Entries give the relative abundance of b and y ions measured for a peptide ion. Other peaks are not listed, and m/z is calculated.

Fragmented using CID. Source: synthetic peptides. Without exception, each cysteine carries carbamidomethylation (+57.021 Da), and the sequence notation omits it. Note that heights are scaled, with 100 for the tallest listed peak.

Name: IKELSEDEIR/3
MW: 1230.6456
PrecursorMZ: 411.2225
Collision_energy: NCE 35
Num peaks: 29
144.605 1 y2^2
175.119 21 y1
186.118 1 b3^2
209.126 1 y3^2
242.186 11 b2
266.640 18 y4^2
286.176 11 b5^2
288.203 56 y2
331.161 6 y5^2
350.697 30 b6^2
371.229 5 b3
374.677 38 y6^2
408.211 1 b7^2
417.246 21 y3
431.219 2 y7^2
472.732 13 b8^2
484.313 21 b4
495.741 10 y8^2
529.274 1 b9^2
532.273 100 y4
559.788 81 y9^2
571.345 16 b5
661.315 21 y5
700.388 11 b6
748.347 4 y6
815.415 3 b7
861.431 1 y7
944.457 1 b8
990.474 1 y8

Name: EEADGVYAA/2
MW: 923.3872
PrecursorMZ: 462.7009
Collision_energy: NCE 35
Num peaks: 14
161.092 8 y2
259.092 2 b2
324.155 73 y3
330.130 2 b3
423.224 9 y4
445.157 39 b4
480.245 3 y5
502.178 1 b5
595.272 3 y6
601.246 100 b6
666.309 4 y7
764.310 33 b7
795.352 1 y8
835.347 16 b8

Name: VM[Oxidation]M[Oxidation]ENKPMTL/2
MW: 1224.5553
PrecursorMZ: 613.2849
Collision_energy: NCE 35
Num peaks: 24
233.150 29 y2
247.111 22 b2
295.173 3 y5^2
352.194 1 y6^2
364.190 2 y3
383.167 4 b6^2
394.146 23 b3
431.694 2 b7^2
461.243 58 y4
490.233 8 y8^2
497.214 16 b8^2
523.189 24 b4
547.738 100 b9^2
563.751 47 y9^2
589.338 34 y5
637.232 37 b5
703.381 23 y6
765.327 42 b6
832.423 21 y7
862.380 3 b7
979.459 72 y8
993.420 47 b8
1094.468 2 b9
1126.494 1 y9

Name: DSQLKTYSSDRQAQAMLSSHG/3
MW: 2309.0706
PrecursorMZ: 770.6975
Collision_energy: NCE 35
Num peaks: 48
300.130 5 y3
316.147 2 y6^2
331.125 8 b3
337.179 2 b6^2
387.162 10 y4
444.209 13 b4
451.213 1 y9^2
462.227 1 b8^2
500.246 10 y5
515.243 2 y10^2
563.257 2 b10^2
572.304 4 b5
593.293 22 y11^2
631.287 7 y6
641.307 8 b11^2
650.807 6 y12^2
673.352 9 b6
694.323 7 y13^2
702.324 12 y7
705.336 10 b12^2
737.839 18 y14^2
740.855 10 b13^2
804.884 5 b14^2
819.370 26 y15^2
830.383 5 y8
836.415 4 b7
840.403 18 b15^2
869.894 100 y16^2
901.420 4 y9
905.923 13 b16^2
923.447 4 b8
933.942 73 y17^2
962.465 18 b17^2
990.484 32 y18^2
1005.981 8 b18^2
1010.479 3 b9
1029.478 5 y10
1049.497 14 b19^2
1054.513 4 y19^2
1125.506 8 b10
1185.579 2 y11
1281.607 1 b11
1300.606 1 y12
1387.638 1 y13
1409.666 1 b12
1474.670 1 y14
1480.703 2 b13
1637.734 1 y15

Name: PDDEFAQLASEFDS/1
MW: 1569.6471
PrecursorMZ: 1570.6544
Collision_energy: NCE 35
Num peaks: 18
457.157 4 b4
584.220 2 y5
604.225 9 b5
655.257 6 y6
675.262 10 b6
768.341 4 y7
803.321 33 b7
896.400 13 y8
916.405 42 b8
967.437 7 y9
987.442 44 b9
1074.474 17 b10
1114.505 21 y10
1203.516 36 b11
1243.548 2 y11
1350.585 34 b12
1358.575 1 y12
1465.612 100 b13

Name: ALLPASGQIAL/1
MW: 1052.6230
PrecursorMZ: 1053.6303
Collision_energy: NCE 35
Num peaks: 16
298.213 1 b3
316.223 1 y3
395.265 1 b4
444.282 1 y4
466.302 2 b5
501.303 1 y5
553.334 5 b6
588.335 6 y6
610.356 2 b7
659.372 1 y7
738.414 37 b8
756.425 100 y8
851.499 93 b9
869.509 28 y9
922.536 67 b10
982.593 1 y10

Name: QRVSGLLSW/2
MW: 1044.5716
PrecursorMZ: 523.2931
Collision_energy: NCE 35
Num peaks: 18
205.097 44 y1
285.167 3 b2
292.129 84 y2
321.190 1 b6^2
377.732 3 b7^2
384.235 5 b3
405.213 19 y3
421.248 17 b8^2
459.264 1 y8^2
471.267 5 b4
528.289 1 b5
575.319 3 y5
641.373 31 b6
662.351 4 y6
754.457 100 b7
761.419 4 y7
841.489 76 b8
917.520 1 y8

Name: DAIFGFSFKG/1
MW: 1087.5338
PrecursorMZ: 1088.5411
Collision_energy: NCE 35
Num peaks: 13
351.203 4 y3
438.235 27 y4
447.224 4 b4
504.245 11 b5
585.303 16 y5
642.325 44 y6
651.314 22 b6
738.346 24 b7
789.393 88 y7
885.414 23 b8
902.477 28 y8
973.514 100 y9
1013.509 14 b9

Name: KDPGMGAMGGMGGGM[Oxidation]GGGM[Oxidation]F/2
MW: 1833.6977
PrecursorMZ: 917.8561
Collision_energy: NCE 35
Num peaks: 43
313.122 4 y2
341.182 2 b3
370.143 1 y3
398.203 5 b4
427.165 3 y4
484.186 12 y5
517.217 1 b11^2
529.244 24 b5
574.238 1 b13^2
586.265 8 b6
602.749 3 b14^2
631.221 8 y6
657.302 32 b7
676.267 2 b15^2
688.243 11 y7
704.777 4 b16^2
733.288 4 b17^2
745.264 17 y8
761.799 7 b18^2
788.343 74 b8
802.286 61 y9
835.317 100 b19^2
845.364 24 b9
902.386 17 b10
933.326 8 y10
990.348 19 y11
1033.426 63 b11
1047.369 55 y12
1090.448 19 b12
1147.469 16 b13
1178.410 31 y13
1204.491 11 b14
1249.447 11 y14
1306.468 33 y15
1351.526 22 b15
1408.548 8 b16
1437.509 6 y16
1465.569 8 b17
1494.530 2 y17
1522.591 6 b18
1591.583 58 y18
1669.626 1 b19
1706.610 1 y19

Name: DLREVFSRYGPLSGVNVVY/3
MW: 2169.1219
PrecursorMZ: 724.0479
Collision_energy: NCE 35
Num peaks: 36
229.118 1 b2
281.150 4 y2
307.169 1 b5^2
380.218 1 y3
380.703 1 b6^2
385.219 1 b3
424.219 1 b7^2
494.261 1 y4
502.270 1 b8^2
514.262 1 b4
583.801 1 b9^2
593.329 1 y5
612.312 3 b10^2
613.330 1 b5
650.351 1 y6
717.380 1 b12^2
737.383 1 y7
760.896 4 b13^2
779.407 1 y14^2
789.407 2 b14^2
838.941 11 b15^2
847.431 1 b7
850.467 1 y8
893.462 2 y16^2
895.963 19 b16^2
945.497 100 b17^2
947.520 3 y9
971.513 1 y17^2
995.031 98 b18^2
1003.532 1 b8
1004.541 1 y10
1166.595 1 b9
1167.604 1 y11
1320.670 1 b11
1323.706 1 y12
1410.738 1 y13

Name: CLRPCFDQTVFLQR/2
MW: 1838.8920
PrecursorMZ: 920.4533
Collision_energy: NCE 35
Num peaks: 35
274.122 1 b2
303.178 1 y2
416.262 3 y3
430.223 14 b3
446.256 1 y7^2
475.205 1 b7^2
527.276 1 b4
563.330 8 y4
577.304 1 y9^2
589.758 4 b9^2
639.292 5 b10^2
657.319 1 y10^2
662.398 5 y5
687.307 2 b5
705.845 3 y11^2
712.826 3 b11^2
763.446 5 y6
769.368 2 b12^2
783.896 2 y12^2
833.397 2 b13^2
834.375 3 b6
840.438 3 y13^2
891.505 98 y7
949.402 100 b7
1006.532 4 y8
1077.460 4 b8
1153.600 5 y9
1178.508 4 b9
1277.577 11 b10
1313.631 1 y10
1410.683 39 y11
1424.645 8 b11
1537.729 6 b12
1566.785 1 y12
1665.788 10 b13

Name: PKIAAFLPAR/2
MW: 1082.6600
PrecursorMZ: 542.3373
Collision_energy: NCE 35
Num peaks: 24
175.119 3 y1
226.155 35 b2
241.160 1 b5^2
246.156 1 y2
302.184 1 y5^2
339.239 33 b3
343.209 20 y3
371.237 1 b7^2
373.221 1 y7^2
410.276 18 b4
429.763 4 y8^2
455.281 1 b9^2
456.293 21 y4
481.313 26 b5
493.811 29 y9^2
603.361 41 y5
628.382 16 b6
674.398 45 y6
741.466 21 b7
745.436 80 y7
838.519 1 b8
858.520 100 y8
909.556 4 b9
986.615 2 y9

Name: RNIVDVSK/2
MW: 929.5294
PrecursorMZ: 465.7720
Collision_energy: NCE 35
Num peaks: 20
147.113 7 y1
224.624 1 y4^2
234.145 18 y2
242.156 1 b4^2
271.151 1 b2
274.158 1 y5^2
299.669 1 b5^2
333.213 60 y3
349.203 1 b6^2
384.235 3 b3
387.721 1 y7^2
392.719 3 b7^2
448.240 8 y4
483.304 7 b4
547.309 1 y5
598.331 100 b5
660.393 1 y6
697.399 32 b6
774.436 3 y7
784.431 28 b7

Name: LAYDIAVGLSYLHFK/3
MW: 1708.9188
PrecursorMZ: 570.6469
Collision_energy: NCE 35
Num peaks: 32
185.128 16 b2
294.181 3 y2
348.192 2 b3
354.197 1 y5^2
397.713 2 y6^2
431.240 2 y3
454.255 1 y7^2
463.219 5 b4
482.766 6 y8^2
532.300 5 y9^2
544.324 3 y4
576.303 1 b5
624.361 15 y11^2
647.340 3 b6
681.874 44 y12^2
707.388 5 y5
708.880 2 b13^2
746.408 2 b7
782.414 1 b14^2
794.420 9 y6
798.925 100 y14^2
803.430 4 b8
907.504 1 y7
916.514 1 b9
964.525 10 y8
1003.546 1 b10
1063.594 2 y9
1134.631 1 y10
1166.609 1 b11
1247.715 1 y11
1279.693 1 b12
1362.742 1 y12